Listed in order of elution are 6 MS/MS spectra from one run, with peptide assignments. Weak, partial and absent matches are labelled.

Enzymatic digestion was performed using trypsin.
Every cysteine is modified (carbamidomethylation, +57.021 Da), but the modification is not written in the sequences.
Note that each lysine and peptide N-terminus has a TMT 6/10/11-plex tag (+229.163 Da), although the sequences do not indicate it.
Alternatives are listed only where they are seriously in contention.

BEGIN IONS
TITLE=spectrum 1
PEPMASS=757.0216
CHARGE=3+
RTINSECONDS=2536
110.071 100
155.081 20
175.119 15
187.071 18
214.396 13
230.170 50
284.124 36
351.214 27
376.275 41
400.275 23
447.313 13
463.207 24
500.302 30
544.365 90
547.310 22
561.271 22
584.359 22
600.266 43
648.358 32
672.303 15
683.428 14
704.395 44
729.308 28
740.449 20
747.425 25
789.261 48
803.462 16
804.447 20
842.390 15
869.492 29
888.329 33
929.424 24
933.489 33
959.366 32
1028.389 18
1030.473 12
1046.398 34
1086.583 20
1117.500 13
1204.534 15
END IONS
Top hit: GLM[+15.9949]TVGEMSSTSLEHCQR isolated at M+1 [highly likely]
Bonds covered: 15 of 17
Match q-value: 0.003
Annotated peaks:
ion	m/z
y1	175.119
y3	463.207
y4	600.266
y5	729.308
y6	842.390
y7	929.424
y8	1030.473
y9	1117.500
y10	1204.534
b2	400.275
b3	547.310
b4	648.358
b5	747.425
b6	804.447
b7	933.489
b4-CH4SO	584.359
b5-CH4SO	683.428
b6-CH4SO	740.449
b7-CH4SO	869.492
H immonium	110.071
cleaved tag	230.170

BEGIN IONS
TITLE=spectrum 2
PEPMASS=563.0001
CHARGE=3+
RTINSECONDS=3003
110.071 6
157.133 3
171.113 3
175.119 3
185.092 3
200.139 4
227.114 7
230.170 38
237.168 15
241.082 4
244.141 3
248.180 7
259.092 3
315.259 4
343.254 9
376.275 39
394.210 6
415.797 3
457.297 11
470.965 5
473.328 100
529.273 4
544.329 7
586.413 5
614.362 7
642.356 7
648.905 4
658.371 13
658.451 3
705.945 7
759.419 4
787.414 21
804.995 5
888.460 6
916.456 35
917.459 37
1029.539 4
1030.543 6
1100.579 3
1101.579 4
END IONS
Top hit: INSNEELALPK isolated at M+1 [almost certain]
Bonds covered: 10 of 10
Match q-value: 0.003
Annotated peaks:
ion	m/z
y1	376.275
y2	473.328
y2++	237.168
y3	586.413
b1	343.254
b2	457.297
b3	544.329
b4	658.371
b5	787.414
b6	916.456
b7	1029.539
b8	1100.579
a1	315.259
a5	759.419
a6	888.460
int(EE-H2O)	241.082
int(EE)	259.092
cleaved tag	230.170
b6 iso1	917.459
b7 iso1	1030.543
b8 iso1	1101.579

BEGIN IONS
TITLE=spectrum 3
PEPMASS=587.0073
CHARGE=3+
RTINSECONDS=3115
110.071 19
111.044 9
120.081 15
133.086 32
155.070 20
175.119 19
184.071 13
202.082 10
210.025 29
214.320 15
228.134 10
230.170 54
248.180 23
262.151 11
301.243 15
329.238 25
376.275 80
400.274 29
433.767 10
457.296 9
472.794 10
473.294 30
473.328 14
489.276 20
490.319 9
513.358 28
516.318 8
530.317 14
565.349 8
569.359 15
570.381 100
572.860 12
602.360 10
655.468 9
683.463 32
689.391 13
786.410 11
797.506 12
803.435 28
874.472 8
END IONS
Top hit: VALGLNSANSINISR isolated at M+1 [almost certain]
Bonds covered: 13 of 14
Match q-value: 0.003
Annotated peaks:
ion	m/z
y1	175.119
y2	262.151
y4	489.276
y5	602.360
y6	689.391
y7	803.435
y8	874.472
b1	329.238
b2	400.274
b3	513.358
b4	570.381
b5	683.463
b6	797.506
y7-NH3	786.410
a1	301.243
a5	655.468
int(NS-H2O)	184.071
int(NS)	202.082
int(LN)	228.134
cleaved tag	230.170

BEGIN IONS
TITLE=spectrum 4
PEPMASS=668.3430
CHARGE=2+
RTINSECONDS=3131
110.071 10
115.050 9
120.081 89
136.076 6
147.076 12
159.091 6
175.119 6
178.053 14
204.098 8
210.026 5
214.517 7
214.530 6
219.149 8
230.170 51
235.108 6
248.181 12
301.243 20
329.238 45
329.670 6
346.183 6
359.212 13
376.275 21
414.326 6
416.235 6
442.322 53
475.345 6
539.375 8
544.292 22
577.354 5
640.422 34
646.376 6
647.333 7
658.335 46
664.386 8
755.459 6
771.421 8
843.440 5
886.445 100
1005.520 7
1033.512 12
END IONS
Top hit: EGQNLDFVGGA [almost certain]
Mass error: +3.4 ppm
Bonds covered: 9 of 10
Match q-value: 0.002
Annotated peaks:
ion	m/z
y2	147.076
y3	204.098
b1	359.212
b2	416.235
b3	544.292
b4	658.335
b5	771.421
b6	886.445
b7	1033.512
a7	1005.520
int(GG)	115.050
F immonium	120.081
cleaved tag	230.170

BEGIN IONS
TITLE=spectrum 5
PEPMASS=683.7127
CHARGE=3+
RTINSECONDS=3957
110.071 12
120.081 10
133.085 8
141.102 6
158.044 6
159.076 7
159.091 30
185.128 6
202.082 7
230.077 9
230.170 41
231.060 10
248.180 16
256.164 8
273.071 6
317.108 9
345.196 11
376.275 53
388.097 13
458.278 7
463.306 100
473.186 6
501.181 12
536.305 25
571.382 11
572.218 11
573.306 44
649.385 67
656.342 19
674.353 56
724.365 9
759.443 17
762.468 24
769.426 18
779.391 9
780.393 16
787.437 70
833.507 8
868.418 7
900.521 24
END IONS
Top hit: DIDTLISNN[+0.9840]ALWSK [about even]; alternatively DIDTLISN[+0.9840]NALWSK [about even]
Annotated peaks (best match):
ion	m/z
y1	376.275
y2	463.306
y3	649.385
y4	762.468
y5	833.507
b1	345.196
b2	458.278
b3	573.306
b4	674.353
b5	787.437
b6	900.521
b4-H2O	656.342
b5-H2O	769.426
a5	759.443
int(AL)	185.128
int(SN)	202.082
int(NN[+0.9840])	230.077
int(SNN[+0.9840])	317.108
W immonium	159.091
cleaved tag	230.170

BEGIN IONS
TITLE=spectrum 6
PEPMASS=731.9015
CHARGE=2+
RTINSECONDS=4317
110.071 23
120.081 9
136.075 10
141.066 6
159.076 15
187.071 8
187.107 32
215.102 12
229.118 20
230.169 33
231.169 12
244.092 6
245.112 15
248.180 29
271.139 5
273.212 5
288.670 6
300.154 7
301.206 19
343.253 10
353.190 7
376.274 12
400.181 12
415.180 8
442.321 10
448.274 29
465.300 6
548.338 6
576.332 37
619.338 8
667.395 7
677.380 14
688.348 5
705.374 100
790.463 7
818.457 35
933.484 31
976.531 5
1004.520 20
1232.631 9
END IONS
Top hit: AFQELN[+0.9840]AIDVL [almost certain]
Mass error: -2.3 ppm
Bonds covered: 8 of 10
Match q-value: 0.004
Annotated peaks:
ion	m/z
y2	231.169
b1	301.206
b2	448.274
b3	576.332
b4	705.374
b5	818.457
b6	933.484
b7	1004.520
b9	1232.631
b4-NH3	688.348
a1	273.212
a3	548.338
a4	677.380
a5	790.463
a7	976.531
int(N[+0.9840]A-CO)	159.076
int(N[+0.9840]A)	187.071
int(DV-CO)	187.107
int(DV)	215.102
int(LN[+0.9840])	229.118
int(LN[+0.9840]A)	300.154
int(N[+0.9840]AID)	415.180
F immonium	120.081
cleaved tag	230.169